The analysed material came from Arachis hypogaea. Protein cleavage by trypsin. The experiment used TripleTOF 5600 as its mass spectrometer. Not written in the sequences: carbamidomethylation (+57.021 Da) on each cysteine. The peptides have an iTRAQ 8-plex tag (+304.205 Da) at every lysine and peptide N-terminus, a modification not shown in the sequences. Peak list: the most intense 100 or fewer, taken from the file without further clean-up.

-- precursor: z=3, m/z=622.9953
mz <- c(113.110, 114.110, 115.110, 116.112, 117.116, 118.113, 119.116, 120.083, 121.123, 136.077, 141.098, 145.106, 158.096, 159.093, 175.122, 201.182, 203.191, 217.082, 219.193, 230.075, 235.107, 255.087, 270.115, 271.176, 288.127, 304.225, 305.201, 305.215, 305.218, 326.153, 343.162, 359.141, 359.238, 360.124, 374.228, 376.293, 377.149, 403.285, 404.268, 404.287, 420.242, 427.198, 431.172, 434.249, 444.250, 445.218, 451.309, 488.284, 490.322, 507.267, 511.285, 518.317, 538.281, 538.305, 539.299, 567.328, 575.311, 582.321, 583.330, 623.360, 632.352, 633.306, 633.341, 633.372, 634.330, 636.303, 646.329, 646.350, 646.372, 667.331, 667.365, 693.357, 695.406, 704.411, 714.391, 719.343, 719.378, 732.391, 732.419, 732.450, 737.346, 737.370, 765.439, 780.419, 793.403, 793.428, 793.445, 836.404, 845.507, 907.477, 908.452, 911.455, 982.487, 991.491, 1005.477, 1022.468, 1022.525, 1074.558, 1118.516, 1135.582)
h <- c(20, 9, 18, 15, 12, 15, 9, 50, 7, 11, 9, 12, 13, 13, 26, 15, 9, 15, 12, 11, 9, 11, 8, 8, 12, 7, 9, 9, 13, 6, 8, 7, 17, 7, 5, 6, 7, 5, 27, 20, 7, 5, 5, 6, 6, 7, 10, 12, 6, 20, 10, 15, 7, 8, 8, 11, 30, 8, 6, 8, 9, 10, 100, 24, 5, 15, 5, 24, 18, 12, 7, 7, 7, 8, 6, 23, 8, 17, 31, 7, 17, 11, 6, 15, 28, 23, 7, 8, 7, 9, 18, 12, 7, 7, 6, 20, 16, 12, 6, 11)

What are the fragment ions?
175.122 y1 +R, 359.238 y3 +AL, 488.284 y4 +E, 575.311 y5 +S, 646.350 y6 +A, 793.428 y7 +F, 908.452 y8 +D, 1135.582 y10 +IN, 404.287 b1 +V, 518.317 b2 +N, 633.341 b3 +D, 732.419 b4 +V, 845.507 b5 +I, 1074.558 b7 +ND, 271.176 y2-NH3, 1005.477 y9-NH3, 376.293 a1, 490.322 a2, 343.162 internal-IND, 377.149 internal-NDF, 305.215 cleaved tag, 113.110 reporter, 114.110 reporter, 115.110 reporter, 116.112 reporter, 117.116 reporter, 118.113 reporter, 119.116 reporter

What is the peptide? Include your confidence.
VNDVINDFASEALR (very strong, 99%)

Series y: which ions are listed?
y1, y3, y4, y5, y6, y7, y8 and y10.

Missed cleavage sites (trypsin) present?
None.

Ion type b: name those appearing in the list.
b1, b2, b3, b4, b5 and b7.

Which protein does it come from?
Calcium-transporting ATPase (Ahy_B02g060083, A0A445AHT7), residues 448 to 461.